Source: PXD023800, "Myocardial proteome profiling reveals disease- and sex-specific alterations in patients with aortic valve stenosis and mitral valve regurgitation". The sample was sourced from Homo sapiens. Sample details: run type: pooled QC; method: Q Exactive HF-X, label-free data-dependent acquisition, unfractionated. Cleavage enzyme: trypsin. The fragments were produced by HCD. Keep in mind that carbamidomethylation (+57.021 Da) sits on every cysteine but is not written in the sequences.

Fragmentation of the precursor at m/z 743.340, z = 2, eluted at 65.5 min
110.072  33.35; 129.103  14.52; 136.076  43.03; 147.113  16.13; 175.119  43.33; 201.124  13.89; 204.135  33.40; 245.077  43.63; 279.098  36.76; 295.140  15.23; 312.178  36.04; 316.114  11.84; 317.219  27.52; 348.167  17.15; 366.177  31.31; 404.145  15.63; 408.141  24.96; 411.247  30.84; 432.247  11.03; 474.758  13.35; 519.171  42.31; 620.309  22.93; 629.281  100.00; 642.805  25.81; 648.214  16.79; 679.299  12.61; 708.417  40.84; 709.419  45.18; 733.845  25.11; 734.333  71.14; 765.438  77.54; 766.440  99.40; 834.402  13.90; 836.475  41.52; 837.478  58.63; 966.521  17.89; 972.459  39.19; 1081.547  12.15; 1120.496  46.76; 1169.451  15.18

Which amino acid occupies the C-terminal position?
It is lysine (K).

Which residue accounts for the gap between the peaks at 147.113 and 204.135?
The spacing comes out at 57.022. That corresponds to glycine (G), residue mass 57.021.

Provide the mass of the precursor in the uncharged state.
1484.665 Da. Working: subtract the proton mass 1.00728 from the m/z, then multiply by 2.

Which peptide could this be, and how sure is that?
EVHGNDVDGMDLGK (99%)

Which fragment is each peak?
147.113 -> y1; 204.135 -> y2; 317.219 -> y3; 432.247 -> y4; 620.309 -> y6; 834.402 -> y8; 1120.496 -> y11; 629.281 -> y12 2+; 366.177 -> b3; 1169.451 -> b11; 129.103 -> y1-H2O; 348.167 -> b3-H2O; 201.124 -> a2; 734.333 -> precursor-H2O 2+; 110.072 -> imm. H

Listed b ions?
b3 and b11.

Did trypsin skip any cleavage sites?
No missed sites.

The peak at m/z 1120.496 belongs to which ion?
That peak, m/z 1120.496, is y11: the last 11 residues (GNDVDGMDLGK), charge 1+.

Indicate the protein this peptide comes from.
Myozenin-2 (MYOZ2, Q9NPC6), residues 21 to 34.